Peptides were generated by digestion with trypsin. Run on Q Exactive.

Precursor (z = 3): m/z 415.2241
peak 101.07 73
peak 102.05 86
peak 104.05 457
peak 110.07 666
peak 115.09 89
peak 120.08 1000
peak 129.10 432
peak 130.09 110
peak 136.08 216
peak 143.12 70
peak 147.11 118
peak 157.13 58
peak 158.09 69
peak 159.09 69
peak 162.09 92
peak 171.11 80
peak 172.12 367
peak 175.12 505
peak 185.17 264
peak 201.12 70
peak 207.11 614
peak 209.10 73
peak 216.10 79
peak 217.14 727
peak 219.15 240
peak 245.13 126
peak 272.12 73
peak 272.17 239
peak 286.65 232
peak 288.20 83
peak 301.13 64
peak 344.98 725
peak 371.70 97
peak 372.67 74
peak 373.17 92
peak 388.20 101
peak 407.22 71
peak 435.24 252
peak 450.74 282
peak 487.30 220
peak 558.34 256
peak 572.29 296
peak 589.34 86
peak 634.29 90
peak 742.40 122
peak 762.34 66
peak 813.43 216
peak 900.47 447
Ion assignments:
175.12 → y(1)
272.17 → y(2)
435.24 → y(3)
572.29 → y(4)
286.65 → y(4)++
742.40 → y(6)
371.70 → y(6)++
813.43 → y(7)
407.22 → y(7)++
900.47 → y(8)
450.74 → y(8)++
245.13 → b(2)
158.09 → y(1)-NH3
217.14 → a(2)
143.12 → internal GI-CO
171.11 → internal GI
216.10 → internal SAG
301.13 → internal HY
104.05 → M immonium
110.07 → H immonium
136.08 → Y immonium
Putative IDs:
* MLVSAGIHYPR - 0.50
* MLVSAGLHYPR - 0.50
These differ only by I and L, which have the same mass.